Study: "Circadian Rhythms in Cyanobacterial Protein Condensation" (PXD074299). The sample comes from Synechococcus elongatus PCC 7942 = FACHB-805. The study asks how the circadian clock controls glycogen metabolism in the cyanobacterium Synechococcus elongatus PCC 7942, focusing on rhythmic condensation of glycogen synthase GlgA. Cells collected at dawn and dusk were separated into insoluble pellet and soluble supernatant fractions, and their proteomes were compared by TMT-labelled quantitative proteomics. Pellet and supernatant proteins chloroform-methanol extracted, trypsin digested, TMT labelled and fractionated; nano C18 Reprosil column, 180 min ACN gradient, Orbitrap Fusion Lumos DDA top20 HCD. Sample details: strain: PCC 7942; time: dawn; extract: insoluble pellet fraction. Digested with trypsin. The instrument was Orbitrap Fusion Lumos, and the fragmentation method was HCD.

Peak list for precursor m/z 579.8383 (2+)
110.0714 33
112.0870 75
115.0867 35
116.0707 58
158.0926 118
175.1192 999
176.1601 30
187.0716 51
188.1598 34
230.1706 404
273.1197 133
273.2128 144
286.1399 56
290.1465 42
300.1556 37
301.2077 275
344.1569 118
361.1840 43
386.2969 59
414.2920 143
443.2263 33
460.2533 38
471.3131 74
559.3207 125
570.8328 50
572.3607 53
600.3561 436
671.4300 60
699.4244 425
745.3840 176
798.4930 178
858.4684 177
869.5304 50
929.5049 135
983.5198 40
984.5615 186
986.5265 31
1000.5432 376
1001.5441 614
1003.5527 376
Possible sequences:
  (+229.16)-ALGEVVADR	99%
Modified residues: a TMT 6/10/11-plex tag on the N-terminus; Chemical formula: C47[13C]4H88N13[15N]O16; Calculated monoisotopic mass: 1157.6607 Da; Precursor error: +1.1 ppm; Explained intensity: 73%; Backbone bonds with an ion: 8 of 8; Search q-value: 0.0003; Precursor neutral mass: 1157.662 Da; Order not shown by the fragments: none
Matched peaks: 112.0870 (R-NH3 immonium); 158.0926 (y1-NH3); 175.1192 (y1); 187.0716 (int. GE); 230.1706 (tag ion); 273.1197 (y2-NH3); 273.2128 (a1); 286.1399 (int. GEV); 290.1465 (y2); 300.1556 (int. LGE); 301.2077 (b1); 344.1569 (y3-NH3); 361.1840 (y3); 386.2969 (a2); 414.2920 (b2); 443.2263 (y4-NH3); 460.2533 (y4); 471.3131 (b3); 559.3207 (y5); 570.8328 (precursor-H2O^2); 572.3607 (a4); 600.3561 (b4); 671.4300 (a5); 699.4244 (b5); 745.3840 (y7); 798.4930 (b6); 858.4684 (y8); 869.5304 (b7); 984.5615 (b8)